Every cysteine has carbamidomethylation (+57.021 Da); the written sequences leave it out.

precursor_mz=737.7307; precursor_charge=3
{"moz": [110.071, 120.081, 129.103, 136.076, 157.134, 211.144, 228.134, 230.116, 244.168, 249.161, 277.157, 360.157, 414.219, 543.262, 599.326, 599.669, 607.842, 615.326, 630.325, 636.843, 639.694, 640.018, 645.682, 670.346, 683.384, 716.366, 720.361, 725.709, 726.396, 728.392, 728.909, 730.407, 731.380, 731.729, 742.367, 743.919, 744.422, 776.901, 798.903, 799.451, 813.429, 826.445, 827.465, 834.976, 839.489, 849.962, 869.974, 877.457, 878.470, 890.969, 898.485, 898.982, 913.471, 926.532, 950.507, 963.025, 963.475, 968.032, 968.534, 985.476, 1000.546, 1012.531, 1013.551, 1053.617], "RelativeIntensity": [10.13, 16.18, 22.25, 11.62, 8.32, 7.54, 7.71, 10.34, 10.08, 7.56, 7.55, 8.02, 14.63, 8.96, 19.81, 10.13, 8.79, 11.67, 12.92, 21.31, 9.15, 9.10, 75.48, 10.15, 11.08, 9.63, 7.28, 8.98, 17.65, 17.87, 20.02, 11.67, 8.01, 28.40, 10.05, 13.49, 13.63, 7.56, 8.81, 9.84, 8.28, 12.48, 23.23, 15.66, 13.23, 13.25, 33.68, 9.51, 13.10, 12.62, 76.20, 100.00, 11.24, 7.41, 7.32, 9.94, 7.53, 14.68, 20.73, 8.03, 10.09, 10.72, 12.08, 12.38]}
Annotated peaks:
726.396: y6
839.489: y7
1053.617: y9
799.451: y14 2+
834.976: y15 2+
968.032: y17 2+
683.384: y18 3+
277.157: b2
414.219: b3
543.262: b4
630.325: b11 2+
129.103: y1-H2O
249.161: a2
731.729: parent-H2O 3+
110.071: imm H
136.076: imm Y
968.534: y17 2+ iso1
Likeliest peptide: YLHEASDTLKTLLNSIQHK 90%
Mods: none | Calculated mass: 2210.1695 Da | Precursor mass error: +0.3 ppm | Explained intensity: 24% | Stretches of unproven order: S6-K10, N14-K19

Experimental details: Sample details: run type: standard. Peptides were fragmented with HCD. Origin: chemical peptide synthesis.